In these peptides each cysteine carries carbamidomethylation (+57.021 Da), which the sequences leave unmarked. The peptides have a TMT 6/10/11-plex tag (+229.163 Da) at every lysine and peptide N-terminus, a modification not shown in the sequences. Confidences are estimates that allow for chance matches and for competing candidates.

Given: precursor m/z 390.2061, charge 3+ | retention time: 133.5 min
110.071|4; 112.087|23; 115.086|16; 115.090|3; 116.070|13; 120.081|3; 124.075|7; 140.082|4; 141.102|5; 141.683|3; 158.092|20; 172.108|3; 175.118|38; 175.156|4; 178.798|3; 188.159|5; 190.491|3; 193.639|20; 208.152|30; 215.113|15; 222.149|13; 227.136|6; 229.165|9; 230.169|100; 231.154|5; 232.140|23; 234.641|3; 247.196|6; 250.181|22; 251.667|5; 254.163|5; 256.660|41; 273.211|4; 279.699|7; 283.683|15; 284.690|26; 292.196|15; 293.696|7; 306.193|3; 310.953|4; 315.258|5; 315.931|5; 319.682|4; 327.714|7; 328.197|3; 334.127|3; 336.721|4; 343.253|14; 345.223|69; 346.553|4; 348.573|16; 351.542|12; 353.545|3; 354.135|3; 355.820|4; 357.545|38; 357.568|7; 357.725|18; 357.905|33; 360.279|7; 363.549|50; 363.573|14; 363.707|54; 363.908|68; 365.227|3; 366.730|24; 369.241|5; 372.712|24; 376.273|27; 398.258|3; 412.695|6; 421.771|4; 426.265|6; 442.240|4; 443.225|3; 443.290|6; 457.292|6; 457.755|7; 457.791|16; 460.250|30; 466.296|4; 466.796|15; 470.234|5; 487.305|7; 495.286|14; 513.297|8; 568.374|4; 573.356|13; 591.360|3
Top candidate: RGS[Phospho]VDLGR
Certainty: 99%
PTMs: phosphorylation on S3 | Elemental formula: C42[13C]4H83N15[15N]O17P | Monoisotopic mass: 1167.5964 Da | Precursor error: +0.0 ppm | Explained intensity: 42% | Bonds covered: 6 of 7 | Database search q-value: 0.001 | Protein: BTB domain-containing protein (CHLRE_10g419850v5, A0A2K3D928) | Protein positions: 1179-1186 | Neutral mass: 1167.596 Da | Residues whose order the peaks leave open: S3-V4
Fragment annotation: imm R-17 (112.087), y1-17 (158.092), y1 (175.118), b1(2+) (193.639), y2-17 (215.113), b2(2+) (222.149), tag ion (230.169), y2 (232.140), b3-98(2+) (256.660), b4-98(2+) (306.193), y3-17 (328.197), y3 (345.223), parent-98(3+) (357.545), b5-98(2+) (363.707), b5(2+) (412.695), b2-17 (426.265), y4-18 (442.240), y4-17 (443.225), b2 (443.290), y4 (460.250)

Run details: Organism of origin: Chlamydomonas reinhardtii. The sample: method: TMT 6-plex, Q Exactive Plus. Protein cleavage by trypsin. Frag. method: HCD.